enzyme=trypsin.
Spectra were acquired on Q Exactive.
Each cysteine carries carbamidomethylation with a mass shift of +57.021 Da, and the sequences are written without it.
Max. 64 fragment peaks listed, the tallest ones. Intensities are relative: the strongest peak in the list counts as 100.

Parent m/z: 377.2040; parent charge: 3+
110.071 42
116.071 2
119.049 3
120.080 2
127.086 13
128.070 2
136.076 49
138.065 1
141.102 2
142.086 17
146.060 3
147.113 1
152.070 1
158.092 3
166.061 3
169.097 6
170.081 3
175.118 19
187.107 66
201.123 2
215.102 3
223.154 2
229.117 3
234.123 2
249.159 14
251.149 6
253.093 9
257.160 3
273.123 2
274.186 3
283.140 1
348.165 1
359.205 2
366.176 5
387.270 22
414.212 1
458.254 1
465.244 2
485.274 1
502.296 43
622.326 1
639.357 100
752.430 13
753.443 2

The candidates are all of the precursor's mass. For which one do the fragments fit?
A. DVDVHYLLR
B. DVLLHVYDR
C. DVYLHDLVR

C: DVYLHDLVR.

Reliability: 0.99
Explained peaks: {"imm. H": 110.07, "imm. Y": 136.08, "y1-NH3": 158.09, "y1": 175.12, "a2": 187.11, "DL-CO internal": 201.12, "b2": 215.10, "LH-CO internal": 223.15, "DL internal": 229.12, "LH internal": 251.15, "HD internal": 253.09, "y2-NH3": 257.16, "y2": 274.19, "LHD internal": 366.18, "y3": 387.27, "YLH internal": 414.21, "y7++": 458.25, "HDLV internal": 465.24, "y4-NH3": 485.27, "y4": 502.30, "y5-NH3": 622.33, "y5": 639.36}